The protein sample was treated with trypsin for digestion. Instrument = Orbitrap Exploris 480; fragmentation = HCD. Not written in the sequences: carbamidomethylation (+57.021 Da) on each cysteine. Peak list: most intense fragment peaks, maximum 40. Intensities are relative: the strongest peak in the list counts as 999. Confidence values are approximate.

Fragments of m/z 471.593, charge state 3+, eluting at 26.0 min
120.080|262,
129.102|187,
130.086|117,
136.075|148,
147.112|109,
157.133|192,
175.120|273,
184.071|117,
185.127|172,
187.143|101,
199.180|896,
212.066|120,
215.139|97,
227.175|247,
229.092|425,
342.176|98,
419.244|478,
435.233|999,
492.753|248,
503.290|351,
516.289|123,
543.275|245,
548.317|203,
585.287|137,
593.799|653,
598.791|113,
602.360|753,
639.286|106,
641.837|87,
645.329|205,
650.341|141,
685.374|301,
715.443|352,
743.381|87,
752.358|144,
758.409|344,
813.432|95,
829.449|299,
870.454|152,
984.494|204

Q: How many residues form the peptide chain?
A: Number of residues: 12.

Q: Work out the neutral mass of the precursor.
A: Take the m/z, subtract 1.00728, multiply what remains by 3, and you get 1411.757 Da.

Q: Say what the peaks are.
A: 136.075: immonium Y, 175.120: y1, 187.143: int LT-CO, 199.180: a2, 215.139: int LT, 227.175: b2, 435.233: y3, 492.753: y8 2+, 543.275: y9 2+, 548.317: y4, 585.287: y10-NH3 2+, 593.799: y10 2+, 650.341: y11 2+, 685.374: y5, 813.432: y6, 870.454: y7, 984.494: y8

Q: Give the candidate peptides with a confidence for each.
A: LLTTNGQHIPYR (99%)

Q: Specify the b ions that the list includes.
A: b2.